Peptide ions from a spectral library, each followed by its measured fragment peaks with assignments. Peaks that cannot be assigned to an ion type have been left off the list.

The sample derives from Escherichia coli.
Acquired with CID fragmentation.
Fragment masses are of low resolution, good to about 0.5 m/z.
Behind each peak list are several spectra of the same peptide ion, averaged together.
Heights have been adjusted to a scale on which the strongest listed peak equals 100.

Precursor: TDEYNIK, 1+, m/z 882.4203
520.3 ... 10 y4-NH3 / 521.2 ... 3 y4-NH3 iso1 / 537.4 ... 24 y4 / 538.3 ... 5 y4 iso1 / 605.3 ... 10 b5-H2O / 648.4 ... 13 y5-H2O / 649.4 ... 4 y5-H2O iso1 / 666.4 ... 100 y5 /
667.4 ... 19 y5 iso1 / 708.4 ... 9 a6 / 718.3 ... 11 b6-H2O / 736.4 ... 29 b6 / 737.4 ... 7 b6 iso1 / 864.4 ... 10 precursor-H2O
How sure: secure

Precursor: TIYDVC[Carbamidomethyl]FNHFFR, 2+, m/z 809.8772
322.1 ... 7 y2 / 469.2 ... 16 y3 / 470.2 ... 5 y3 iso1 / 564.0 ... 33 y8++ / 574.2 ... 4 b5-H2O / 592.2 ... 3 b5 / 606.3 ... 17 y4 / 621.7 ... 12 y9++ /
702.7 ... 100 y10++ / 720.4 ... 17 y5 / 721.5 ... 7 y5 iso1 / 734.4 ... 4 b6-H2O / 752.2 ... 5 b6 / 867.3 ... 25 y6 / 868.4 ... 11 y6 iso1 / 1027.4 ... 56 y7 /
1028.5 ... 32 y7 iso1 / 1126.5 ... 18 y8 / 1127.4 ... 14 y8 iso1 / 1150.4 ... 10 b9 / 1151.6 ... 7 b9 iso1 / 1297.4 ... 6 b10 / 1404.5 ... 10 y10 / 1444.7 ... 7 b11 /
1445.7 ... 6 b11 iso1
How sure: secure

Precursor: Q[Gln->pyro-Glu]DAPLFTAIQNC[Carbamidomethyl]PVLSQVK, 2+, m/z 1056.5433
461.1 ... 52 y4 / 508.1 ... 22 b5 / 574.3 ... 22 y5 / 655.1 ... 25 b6 / 738.1 ... 9 b7-H2O / 756.1 ... 18 b7 / 770.3 ... 66 y7 / 802.9 ... 9 y14++ /
809.2 ... 42 b8-H2O / 827.0 ... 26 b8 / 907.8 ... 65 y16++ / 922.1 ... 13 b9-H2O / 930.3 ... 56 y8 / 940.1 ... 100 b9 / 943.3 ... 19 y17++ / 991.8 ... 13 y18-H2O++ /
1026.3 ... 20 y9-H2O / 1027.2 ... 16 y9-H2O iso1 / 1044.3 ... 65 y9 / 1155.4 ... 18 y10-NH3 / 1172.3 ... 100 y10 / 1173.4 ... 18 y10 iso1 / 1182.3 ... 26 b11 / 1285.4 ... 26 y11 /
1342.2 ... 57 b12 / 1356.4 ... 26 y12 / 1457.4 ... 47 y13
How sure: secure

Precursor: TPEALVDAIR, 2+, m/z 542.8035
171.0 ... 5 a2 / 175.1 ... 8 y1 / 199.1 ... 16 b2 / 288.2 ... 10 y2 / 310.1 ... 8 b3-H2O / 328.1 ... 16 b3 / 359.2 ... 39 y3 / 360.2 ... 9 y3 iso1 /
371.2 ... 4 a4 / 399.1 ... 27 b4 / 400.1 ... 8 b4 iso1 / 474.2 ... 81 y4 / 475.2 ... 27 y4 iso1 / 484.2 ... 10 a5 / 492.5 ... 100 y9++ / 494.2 ... 21 b5-H2O /
512.2 ... 35 b5 / 513.2 ... 13 b5 iso1 / 534.0 ... 72 precursor-H2O++ / 573.3 ... 100 y5 / 574.4 ... 42 y5 iso1 / 593.3 ... 10 b6-H2O / 611.3 ... 15 b6 / 612.3 ... 7 b6 iso1 /
686.4 ... 67 y6 / 687.4 ... 39 y6 iso1 / 726.3 ... 14 b7 / 757.3 ... 47 y7 / 758.4 ... 29 y7 iso1 / 868.4 ... 5 y8-H2O / 886.4 ... 34 y8 / 910.5 ... 6 b9
How sure: secure

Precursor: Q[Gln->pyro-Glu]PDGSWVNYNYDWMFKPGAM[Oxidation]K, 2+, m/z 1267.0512
450.1 ... 11 b5-H2O / 468.0 ... 9 b5 / 519.2 ... 36 y5 / 520.3 ... 13 y5 iso1 / 636.2 ... 58 b6-H2O / 647.5 ... 22 y6 / 735.3 ... 13 b7-H2O / 753.1 ... 30 b7 /
794.4 ... 18 y7 / 925.5 ... 27 y8 / 1030.4 ... 54 b9 / 1031.5 ... 20 b9 iso1 / 1105.5 ... 100 y18++ / 1111.5 ... 92 y9 / 1112.6 ... 44 y9 iso1 / 1163.2 ... 15 y19++ /
1307.5 ... 17 b11 / 1308.3 ... 13 b11 iso1 / 1503.5 ... 23 y12 / 1504.6 ... 23 y12 iso1 / 1591.6 ... 10 b13-NH3 / 1666.8 ... 21 y13 / 1667.8 ... 14 y13 iso1 / 1763.6 ... 12 y14-NH3 /
1780.7 ... 40 y14 / 1781.7 ... 29 y14 iso1
How sure: secure